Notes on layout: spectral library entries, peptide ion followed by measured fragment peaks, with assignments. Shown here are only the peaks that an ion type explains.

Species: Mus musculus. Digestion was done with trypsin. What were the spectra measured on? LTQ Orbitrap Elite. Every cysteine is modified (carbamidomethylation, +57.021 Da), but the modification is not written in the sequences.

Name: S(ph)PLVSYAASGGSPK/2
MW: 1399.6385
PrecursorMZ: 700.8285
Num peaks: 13
129.102 23 y1-H2O
130.086 10 y1-NH3
147.113 17 y1
244.166 26 y2
280.166 100 b3-H3PO4
378.143 28 b3
379.234 17 b4-H3PO4
651.838 17 prec-H3PO4++
674.349 12 y8
837.412 12 y9
924.442 68 y10
1005.504 11 y11-H2O
1023.510 31 y11
Est. probability: 0.99

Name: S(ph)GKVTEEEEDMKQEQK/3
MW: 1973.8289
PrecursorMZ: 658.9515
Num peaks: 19
129.102 100 y1-H2O
130.087 15 y1-NH3
147.113 21 y1
255.145 70 b3-H3PO4
258.145 19 y2-NH3
275.172 10 y2
354.214 15 b4-H3PO4
396.208 13 y6++
514.262 29 y4-H2O
532.273 14 y4
626.293 72 prec-H3PO4+++
713.347 11 b7-H3PO4
762.331 22 y12++
762.831 26 y12++ isotope
791.410 9 y6
811.865 27 y13++
812.366 51 y13++ isotope
906.436 12 y7
1086.462 11 b10-H3PO4
Est. probability: 0.99